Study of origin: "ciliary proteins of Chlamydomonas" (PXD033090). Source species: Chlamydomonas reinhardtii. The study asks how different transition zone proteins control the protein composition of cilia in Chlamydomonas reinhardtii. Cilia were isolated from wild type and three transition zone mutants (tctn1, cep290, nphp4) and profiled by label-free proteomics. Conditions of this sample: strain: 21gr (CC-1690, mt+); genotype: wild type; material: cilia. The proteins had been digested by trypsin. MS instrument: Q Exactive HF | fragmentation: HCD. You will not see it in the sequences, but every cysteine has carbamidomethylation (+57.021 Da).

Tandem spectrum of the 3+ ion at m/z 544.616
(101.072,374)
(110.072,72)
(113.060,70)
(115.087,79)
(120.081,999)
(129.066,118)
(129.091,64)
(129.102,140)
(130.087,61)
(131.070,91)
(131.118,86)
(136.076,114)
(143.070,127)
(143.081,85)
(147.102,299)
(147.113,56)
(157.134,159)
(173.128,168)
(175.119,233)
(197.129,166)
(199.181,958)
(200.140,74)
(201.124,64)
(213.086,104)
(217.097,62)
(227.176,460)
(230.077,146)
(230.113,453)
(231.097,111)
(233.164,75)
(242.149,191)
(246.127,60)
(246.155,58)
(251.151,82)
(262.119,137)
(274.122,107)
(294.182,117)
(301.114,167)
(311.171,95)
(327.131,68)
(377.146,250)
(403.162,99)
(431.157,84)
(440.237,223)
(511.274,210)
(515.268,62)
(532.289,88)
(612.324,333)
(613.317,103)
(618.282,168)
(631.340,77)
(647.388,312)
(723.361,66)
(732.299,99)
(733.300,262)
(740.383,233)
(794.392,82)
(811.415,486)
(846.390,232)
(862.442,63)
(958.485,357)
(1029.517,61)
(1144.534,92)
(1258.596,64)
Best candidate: ILFNDAFAQTAGHAR
Certainty: 0.99
Modified residues: none
Formula: C73H110N22O21
Explained intensity: 59%
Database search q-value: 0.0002
Species: Chlamydomonas reinhardtii
Observed mass: 1630.826 Da
Explained peaks: 101.07 = Imm-Q, 110.07 = Imm-H, 120.08 = Imm-F, 129.07 = internal AG, 175.12 = y1, 199.18 = a2, 227.18 = b2, 230.08 = internal ND, 230.11 = internal QT, 246.16 = y2, 262.12 = internal FN, 301.11 = internal NDA, 377.15 = internal FND, 440.24 = y4, 511.27 = y5, 515.27 = y10++, 612.32 = y6, 723.36 = y7-NH3, 740.38 = y7, 794.39 = y8-NH3, 811.42 = y8, 958.49 = y9, 1029.52 = y10, 1144.53 = y11, 1258.60 = y12